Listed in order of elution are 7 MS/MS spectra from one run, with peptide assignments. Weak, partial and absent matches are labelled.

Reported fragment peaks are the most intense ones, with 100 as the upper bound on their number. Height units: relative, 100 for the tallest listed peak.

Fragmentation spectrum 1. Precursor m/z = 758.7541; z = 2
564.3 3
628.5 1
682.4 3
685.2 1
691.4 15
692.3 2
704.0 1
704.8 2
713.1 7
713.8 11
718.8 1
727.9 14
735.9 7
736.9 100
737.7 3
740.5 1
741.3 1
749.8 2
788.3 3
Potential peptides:
1) TC[Carbamidomethyl]VADESHAGC[Carbamidomethyl]EK + an iron(III) ion in place of three protons (+52.911 Da) (site open)	0.40
Labelled peaks: 564.3 y5 | 788.3 y7

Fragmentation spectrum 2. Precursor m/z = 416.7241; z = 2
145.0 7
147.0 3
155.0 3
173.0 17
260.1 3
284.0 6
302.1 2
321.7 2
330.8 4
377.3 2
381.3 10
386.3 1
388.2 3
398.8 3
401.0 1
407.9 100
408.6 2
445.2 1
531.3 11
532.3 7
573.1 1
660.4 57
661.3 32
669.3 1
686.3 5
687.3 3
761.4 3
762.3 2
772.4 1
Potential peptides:
1) ATEE[Methyl]QLK	0.90
Labelled peaks: 145.0 a2 | 147.0 y1 | 155.0 b2-18 | 173.0 b2 | 260.1 y2 | 284.0 b3-18 | 302.1 b3 | 321.7 y5-18^2 | 330.8 y5^2 | 381.3 y6^2 | 388.2 y3 | 407.9 p-18^2 | 445.2 b4 | 531.3 y4 | 660.4 y5 | 661.3 y5 iso1 | 669.3 b6-17 | 686.3 b6 | 687.3 b6 iso1 | 761.4 y6 | 762.3 y6 iso1

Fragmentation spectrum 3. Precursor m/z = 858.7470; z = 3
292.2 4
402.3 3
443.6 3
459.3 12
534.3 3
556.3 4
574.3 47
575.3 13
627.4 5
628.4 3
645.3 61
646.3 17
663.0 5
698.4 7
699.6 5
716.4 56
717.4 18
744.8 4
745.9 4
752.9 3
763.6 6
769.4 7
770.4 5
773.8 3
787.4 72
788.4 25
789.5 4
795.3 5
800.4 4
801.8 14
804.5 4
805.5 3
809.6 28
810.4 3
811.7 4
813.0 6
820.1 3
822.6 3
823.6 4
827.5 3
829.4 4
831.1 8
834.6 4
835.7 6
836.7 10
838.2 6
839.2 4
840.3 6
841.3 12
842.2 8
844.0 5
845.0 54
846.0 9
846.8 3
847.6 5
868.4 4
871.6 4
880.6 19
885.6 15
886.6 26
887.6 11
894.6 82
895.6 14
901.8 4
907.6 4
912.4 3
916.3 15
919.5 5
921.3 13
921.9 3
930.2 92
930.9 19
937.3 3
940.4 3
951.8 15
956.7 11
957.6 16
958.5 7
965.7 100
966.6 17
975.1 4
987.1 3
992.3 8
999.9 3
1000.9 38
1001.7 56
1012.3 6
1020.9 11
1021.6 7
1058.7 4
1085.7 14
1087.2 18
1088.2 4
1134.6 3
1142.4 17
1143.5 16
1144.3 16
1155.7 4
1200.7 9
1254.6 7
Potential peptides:
1) YQIEPALHDGDYSGAAVAAAN[Deamidated]GLNR	0.98
Labelled peaks: 292.2 b2 | 402.3 y3 | 459.3 y4 | 556.3 y5-18 | 574.3 y5 | 575.3 y5 iso1 | 627.4 y6-18 | 645.3 y6 | 646.3 y6 iso1 | 698.4 y7-18 | 716.4 y7 | 717.4 y7 iso1 | 769.4 y8-18 | 787.4 y8 | 788.4 y8 iso1 | 809.6 b15^2 | 845.0 b16^2 | 880.6 y18^2 | 885.6 b17-18^2 | 886.6 y9 | 887.6 y9 iso1 | 894.6 b17^2 | 930.2 b18^2 | 956.7 b19-18^2 | 957.6 y10 | 958.5 y10 iso1 | 965.7 b19^2 | 1000.9 b20^2 | 1020.9 y21^2 | 1058.7 b21^2 | 1085.7 y12 or y22^2 | 1087.2 b22^2 | 1142.4 y23^2 | 1200.7 b24^2

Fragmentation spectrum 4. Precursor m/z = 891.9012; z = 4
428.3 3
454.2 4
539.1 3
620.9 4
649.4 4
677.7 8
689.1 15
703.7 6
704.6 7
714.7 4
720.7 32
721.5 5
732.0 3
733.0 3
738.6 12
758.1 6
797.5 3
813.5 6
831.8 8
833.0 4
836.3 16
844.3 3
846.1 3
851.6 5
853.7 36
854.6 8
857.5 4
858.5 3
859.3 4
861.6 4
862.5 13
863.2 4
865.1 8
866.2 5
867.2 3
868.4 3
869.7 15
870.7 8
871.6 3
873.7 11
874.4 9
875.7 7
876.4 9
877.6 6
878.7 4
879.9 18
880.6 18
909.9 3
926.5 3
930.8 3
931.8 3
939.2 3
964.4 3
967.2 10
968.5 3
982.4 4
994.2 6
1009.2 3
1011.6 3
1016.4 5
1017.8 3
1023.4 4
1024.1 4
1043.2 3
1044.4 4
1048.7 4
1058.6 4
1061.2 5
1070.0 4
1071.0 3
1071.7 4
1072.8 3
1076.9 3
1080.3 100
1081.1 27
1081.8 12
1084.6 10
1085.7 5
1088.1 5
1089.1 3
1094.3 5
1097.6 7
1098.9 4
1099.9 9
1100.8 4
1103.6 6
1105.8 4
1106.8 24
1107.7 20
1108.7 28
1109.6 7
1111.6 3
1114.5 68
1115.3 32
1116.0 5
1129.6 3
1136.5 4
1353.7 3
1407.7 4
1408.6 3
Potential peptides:
1) SHC[Carbamidomethyl]IAEVEKDAIPENLPPLTADFAEDKDVC[Carbamidomethyl]K + an iron(III) ion in place of three protons (+52.911 Da) (site open)	0.40
Labelled peaks: 720.7 y19^3 | 853.7 y15^2 | 865.1 b15-18^2 | 873.7 b15^2 | 876.4 y7-17 | 877.6 y7-17 iso1 | 964.4 y8 | 967.2 y17^2 | 1080.3 y19^2 | 1111.6 y9 | 1114.5 y29^3

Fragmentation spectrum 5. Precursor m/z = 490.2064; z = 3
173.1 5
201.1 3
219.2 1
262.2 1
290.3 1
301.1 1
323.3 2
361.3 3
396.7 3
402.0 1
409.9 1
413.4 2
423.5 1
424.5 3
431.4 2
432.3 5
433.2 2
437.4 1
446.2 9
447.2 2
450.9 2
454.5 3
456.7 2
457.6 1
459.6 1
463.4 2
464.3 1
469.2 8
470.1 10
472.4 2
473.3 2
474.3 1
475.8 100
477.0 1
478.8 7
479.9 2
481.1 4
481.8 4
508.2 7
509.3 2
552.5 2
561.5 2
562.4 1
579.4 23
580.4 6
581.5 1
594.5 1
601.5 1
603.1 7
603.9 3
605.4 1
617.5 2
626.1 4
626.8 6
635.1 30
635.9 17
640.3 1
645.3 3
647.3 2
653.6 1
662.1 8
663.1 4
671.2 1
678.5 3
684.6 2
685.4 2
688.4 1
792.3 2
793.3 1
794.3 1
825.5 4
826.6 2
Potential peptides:
1) TVM[Oxidation]ENFVAFVDK + an iron(III) ion in place of three protons (+52.911 Da) (site open)	0.90
Labelled peaks: 173.1 a2 | 201.1 b2 | 361.3 y3 | 470.1 y8^2 | 508.2 y4 | 509.3 y4 iso1 | 579.4 y5 | 580.4 y5 iso1 | 635.1 y10^2 | 678.5 y6 | 825.5 y7 | 826.6 y7 iso1

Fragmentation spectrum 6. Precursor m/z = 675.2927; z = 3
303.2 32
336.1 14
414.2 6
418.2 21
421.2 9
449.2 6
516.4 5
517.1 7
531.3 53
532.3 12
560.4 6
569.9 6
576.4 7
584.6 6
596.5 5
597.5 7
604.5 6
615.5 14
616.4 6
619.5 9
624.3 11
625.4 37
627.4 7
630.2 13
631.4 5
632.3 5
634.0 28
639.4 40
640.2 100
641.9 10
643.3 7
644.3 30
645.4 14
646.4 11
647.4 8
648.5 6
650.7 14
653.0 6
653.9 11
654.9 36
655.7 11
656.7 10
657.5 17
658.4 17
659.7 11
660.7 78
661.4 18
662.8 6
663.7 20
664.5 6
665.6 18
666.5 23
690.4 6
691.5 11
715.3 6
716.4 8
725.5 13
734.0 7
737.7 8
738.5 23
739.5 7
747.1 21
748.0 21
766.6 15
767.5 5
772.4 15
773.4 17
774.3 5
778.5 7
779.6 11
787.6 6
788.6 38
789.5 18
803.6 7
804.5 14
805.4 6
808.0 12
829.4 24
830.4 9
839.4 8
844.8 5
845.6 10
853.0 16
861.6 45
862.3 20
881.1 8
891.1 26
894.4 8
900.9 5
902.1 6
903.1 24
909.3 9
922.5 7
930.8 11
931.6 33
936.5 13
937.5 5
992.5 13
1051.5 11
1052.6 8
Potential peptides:
1) YGDITDLSNYGGALIDQR + an iron(III) ion in place of three protons (+52.911 Da) (site open)	0.90
Labelled peaks: 303.2 y2 | 336.1 b3 | 418.2 y3 | 421.2 a4 | 449.2 b4 | 531.3 y4 | 532.3 y4 iso1 | 644.3 y5 | 645.4 y5 iso1 | 653.9 y12^2 | 654.9 b12^2 | 715.3 y6 | 772.4 y7 | 788.6 y14^2 | 829.4 y8 | 830.4 y8 iso1 | 861.6 b16^2 | 930.8 y17^2 | 992.5 y9

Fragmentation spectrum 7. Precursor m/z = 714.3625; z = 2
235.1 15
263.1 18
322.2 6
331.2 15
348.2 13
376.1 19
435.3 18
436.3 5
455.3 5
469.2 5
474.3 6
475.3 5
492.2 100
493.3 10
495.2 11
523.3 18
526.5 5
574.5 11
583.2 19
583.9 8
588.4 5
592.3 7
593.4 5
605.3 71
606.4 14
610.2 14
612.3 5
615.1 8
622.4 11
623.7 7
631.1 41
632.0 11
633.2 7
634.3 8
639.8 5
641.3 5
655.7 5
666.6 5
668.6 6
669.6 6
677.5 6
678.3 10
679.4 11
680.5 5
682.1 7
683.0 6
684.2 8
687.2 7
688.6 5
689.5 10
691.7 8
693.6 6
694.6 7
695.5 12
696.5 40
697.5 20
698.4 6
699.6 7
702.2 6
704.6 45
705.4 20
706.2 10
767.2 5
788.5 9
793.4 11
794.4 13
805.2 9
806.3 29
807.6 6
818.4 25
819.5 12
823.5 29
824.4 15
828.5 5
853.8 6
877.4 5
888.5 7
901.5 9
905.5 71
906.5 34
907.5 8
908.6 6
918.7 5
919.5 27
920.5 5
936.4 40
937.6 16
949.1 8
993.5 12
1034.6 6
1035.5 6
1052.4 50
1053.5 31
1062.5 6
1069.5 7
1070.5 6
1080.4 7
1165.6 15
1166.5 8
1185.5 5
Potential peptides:
1) N[Deamidated]FLFSNVIGSNSK	0.98
Labelled peaks: 235.1 a2 | 263.1 b2 | 331.2 y3-17 | 348.2 y3 or a3 | 376.1 b3 | 435.3 y4 | 436.3 y4 iso1 | 474.3 y5-18 | 492.2 y5 | 493.3 y5 iso1 | 495.2 a4 | 523.3 b4 | 583.2 y11^2 | 592.3 b5-18 | 605.3 y6 | 606.4 y6 iso1 | 610.2 b5 | 705.4 p-18^2 | 806.3 b7-17 | 818.4 y8 | 819.5 y8 iso1 | 823.5 b7 | 824.4 b7 iso1 | 888.5 y9-17 | 905.5 y9 | 906.5 y9 iso1 | 919.5 b8-17 | 920.5 b8-17 iso1 | 936.4 b8 | 937.6 b8 iso1 | 993.5 b9 | 1034.6 y10-18 | 1035.5 y10-17 | 1052.4 y10 | 1053.5 y10 iso1 | 1062.5 b10-18 | 1165.6 y11

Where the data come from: The sample under study is from Mycobacterium tuberculosis variant bovis BCG. The proteomes of membrane vesicles (extracellular vesicles) from Mycobacterium bovis BCG were compared between two culture conditions: static culture in Sauton's medium, used for vaccine production, and planktonic culture in Mueller-Hinton II broth. Two samples came from each condition. Conditions of this sample: strain: BCG; material: membrane vesicles; extract: SDS-PAGE in-gel tryptic digest. The proteins underwent trypsin digestion. Instrument: LTQ Orbitrap Velos Pro. MS2 resolution: low (0.5 m/z tolerance).